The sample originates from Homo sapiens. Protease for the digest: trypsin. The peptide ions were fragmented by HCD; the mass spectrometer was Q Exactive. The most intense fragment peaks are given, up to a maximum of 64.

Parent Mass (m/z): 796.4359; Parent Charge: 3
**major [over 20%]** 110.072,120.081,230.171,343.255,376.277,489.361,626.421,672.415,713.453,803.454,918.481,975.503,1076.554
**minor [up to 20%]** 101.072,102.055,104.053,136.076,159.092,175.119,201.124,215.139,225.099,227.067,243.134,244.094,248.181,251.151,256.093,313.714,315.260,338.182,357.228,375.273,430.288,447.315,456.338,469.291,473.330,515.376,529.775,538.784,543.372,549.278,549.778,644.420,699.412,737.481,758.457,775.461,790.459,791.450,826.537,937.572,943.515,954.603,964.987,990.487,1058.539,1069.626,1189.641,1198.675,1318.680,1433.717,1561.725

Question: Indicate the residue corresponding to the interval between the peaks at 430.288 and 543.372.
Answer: Observed difference: 113.084. Matching residue: leucine or isoleucine (L/I). Residue mass: 113.084.

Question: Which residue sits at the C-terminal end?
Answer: Lysine (K)

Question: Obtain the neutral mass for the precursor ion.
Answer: Taking the proton mass 1.00728 off the m/z and then multiplying by 3 gives 2386.286 Da.

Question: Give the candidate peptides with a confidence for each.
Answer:
1. [TMT6plex]-ISIEMN[Deamidated]GTLEDQLSHLK[TMT6plex] 99%

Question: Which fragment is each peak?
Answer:
376.28 → y1
489.36 → y2
626.42 → y3
313.71 → y3 2+
713.45 → y4
357.23 → y4 2+
826.54 → y5
954.60 → y6
1069.63 → y7
1198.68 → y8
343.26 → b1
430.29 → b2
543.37 → b3
672.42 → b4
803.45 → b5
918.48 → b6
975.50 → b7
1076.55 → b8
1189.64 → b9
1318.68 → b10
1433.72 → b11
937.57 → y6-NH3
469.29 → y6-NH3 2+
1058.54 → b8-H2O
315.26 → a1
515.38 → a3
644.42 → a4
775.46 → a5
201.12 → internal-SI
215.14 → internal-TL
225.10 → internal-SH
243.13 → internal-IE
244.09 → internal-DQ
251.15 → internal-HL
338.18 → internal-LSH
101.07 → imm. Q
102.06 → imm. E
104.05 → imm. M
110.07 → imm. H
230.17 → cleaved tag

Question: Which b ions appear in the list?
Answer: b1, b2, b3, b4, b5, b6, b7, b8, b9, b10 and b11.

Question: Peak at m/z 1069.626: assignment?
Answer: At m/z 1069.626: y7, corresponding to the last 7 residues (DQLSHLK), charge 1+.

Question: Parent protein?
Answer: Alpha-actinin-4 (ACTN4, O43707), residues 675 to 691.